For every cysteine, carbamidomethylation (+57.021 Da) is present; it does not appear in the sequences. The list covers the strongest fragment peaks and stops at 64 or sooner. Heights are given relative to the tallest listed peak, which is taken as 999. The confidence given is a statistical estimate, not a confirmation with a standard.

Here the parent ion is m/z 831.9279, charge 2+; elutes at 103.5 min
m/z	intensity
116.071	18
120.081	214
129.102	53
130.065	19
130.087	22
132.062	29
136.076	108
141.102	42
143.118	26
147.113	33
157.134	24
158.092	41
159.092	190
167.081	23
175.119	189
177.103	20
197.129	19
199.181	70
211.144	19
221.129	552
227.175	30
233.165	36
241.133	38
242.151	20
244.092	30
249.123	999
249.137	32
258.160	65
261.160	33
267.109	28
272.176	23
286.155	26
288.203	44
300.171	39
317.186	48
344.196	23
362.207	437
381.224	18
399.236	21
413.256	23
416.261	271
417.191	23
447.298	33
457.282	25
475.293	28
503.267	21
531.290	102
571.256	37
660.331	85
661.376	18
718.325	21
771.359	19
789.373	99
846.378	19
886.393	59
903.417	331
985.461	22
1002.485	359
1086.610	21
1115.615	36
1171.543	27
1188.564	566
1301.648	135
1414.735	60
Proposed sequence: TFLIWVNEEDQLR
Match probability: 0.99
Calculated mass: 1661.8413 Da
Precursor error: -0.0 ppm
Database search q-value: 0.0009
Observed mass: 1661.841 Da
Order not shown by the fragments: T1-F2
Fragment ions:
116.071	18	?
120.081	214	imm F
129.102	53	?
130.065	19	?
130.087	22	?
132.062	29	?
136.076	108	?
141.102	42	?
143.118	26	?
147.113	33	?
157.134	24	?
158.092	41	y1-NH3+
159.092	190	imm W
167.081	23	?
175.119	189	y1+
177.103	20	?
197.129	19	?
199.181	70	LI-CO internal
211.144	19	?
221.129	552	a2+
227.175	30	LI internal
233.165	36	FL-CO internal
241.133	38	?
242.151	20	QL internal
244.092	30	NE internal
249.123	999	b2+
249.137	32	?
258.160	65	WV-CO internal
261.160	33	FL internal
267.109	28	?
272.176	23	IW-CO internal
286.155	26	WV internal
288.203	44	y2+
300.171	39	IW internal
317.186	48	?
344.196	23	b3-H2O+
362.207	437	b3+
381.224	18	?
399.236	21	y3-NH3+
413.256	23	LIW internal
416.261	271	y3+
417.191	23	?
447.298	33	a4+
457.282	25	b4-H2O+
475.293	28	b4+
503.267	21	?
531.290	102	y4+
571.256	37	?
660.331	85	y5+
661.376	18	b5+
718.325	21	?
771.359	19	y6-H2O+
789.373	99	y6+
846.378	19	?
886.393	59	y7-NH3+
903.417	331	y7+
985.461	22	y8-NH3+
1002.485	359	y8+
1086.610	21	?
1115.615	36	?
1171.543	27	y9-NH3+
1188.564	566	y9+
1301.648	135	y10+
1414.735	60	y11+

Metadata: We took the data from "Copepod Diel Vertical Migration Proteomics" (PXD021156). Single copepods were homogenised and sonicated in SDS buffer, reduced and alkylated, then digested with trypsin on S-trap columns. Label-free LC-MS/MS used in-house C18 columns, a 120 min gradient and a Q Exactive Plus, with triplicate injections. The sample: organism: Pleuromamma xiphias; material: whole body (single copepod); setting: open ocean, subtropical Atlantic, plankton tow. The digesting enzyme was trypsin. Which fragmentation method? HCD.